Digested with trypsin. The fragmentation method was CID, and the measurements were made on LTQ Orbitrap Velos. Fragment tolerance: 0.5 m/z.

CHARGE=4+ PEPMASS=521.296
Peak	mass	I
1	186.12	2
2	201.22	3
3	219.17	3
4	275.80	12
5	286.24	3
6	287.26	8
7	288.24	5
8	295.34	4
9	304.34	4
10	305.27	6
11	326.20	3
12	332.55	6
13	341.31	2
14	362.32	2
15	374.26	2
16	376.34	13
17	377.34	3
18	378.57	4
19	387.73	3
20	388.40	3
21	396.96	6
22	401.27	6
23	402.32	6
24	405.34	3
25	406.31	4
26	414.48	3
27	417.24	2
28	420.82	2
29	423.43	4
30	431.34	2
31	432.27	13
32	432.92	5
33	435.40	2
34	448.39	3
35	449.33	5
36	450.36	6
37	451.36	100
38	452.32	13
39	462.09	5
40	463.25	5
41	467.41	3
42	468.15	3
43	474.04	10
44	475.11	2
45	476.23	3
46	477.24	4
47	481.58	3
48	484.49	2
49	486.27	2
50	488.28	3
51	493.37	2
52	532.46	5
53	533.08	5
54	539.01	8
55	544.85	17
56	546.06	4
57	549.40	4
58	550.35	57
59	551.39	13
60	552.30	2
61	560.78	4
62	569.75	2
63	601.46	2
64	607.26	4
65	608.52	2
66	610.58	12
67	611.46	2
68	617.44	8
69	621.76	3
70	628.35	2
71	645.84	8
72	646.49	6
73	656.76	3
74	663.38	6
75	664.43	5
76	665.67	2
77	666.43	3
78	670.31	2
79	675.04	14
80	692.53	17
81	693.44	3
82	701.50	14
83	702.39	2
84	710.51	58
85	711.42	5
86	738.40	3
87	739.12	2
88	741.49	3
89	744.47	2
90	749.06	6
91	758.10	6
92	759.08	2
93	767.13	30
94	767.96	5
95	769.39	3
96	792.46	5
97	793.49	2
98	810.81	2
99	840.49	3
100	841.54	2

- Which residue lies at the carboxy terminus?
  That is lysine (K).

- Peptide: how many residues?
  A total of 15 residues.

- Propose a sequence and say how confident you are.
  [+304.2054]-ASSGGQAEQLDALVK[+304.2054]
Confidence in the match: high

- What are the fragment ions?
  y2^2 or b3^2 = 275.80, b1 = 376.34, b1 13C = 377.34, b7^2 = 432.27, y1 = 451.36, y1 13C = 452.32, b2 = 463.25, y2 or b3 = 550.35, y8^2 = 610.58, b10^2 = 617.44, b11^2 = 675.04, y12^2 or b13^2 = 767.13, b6 = 792.46, b6 13C = 793.49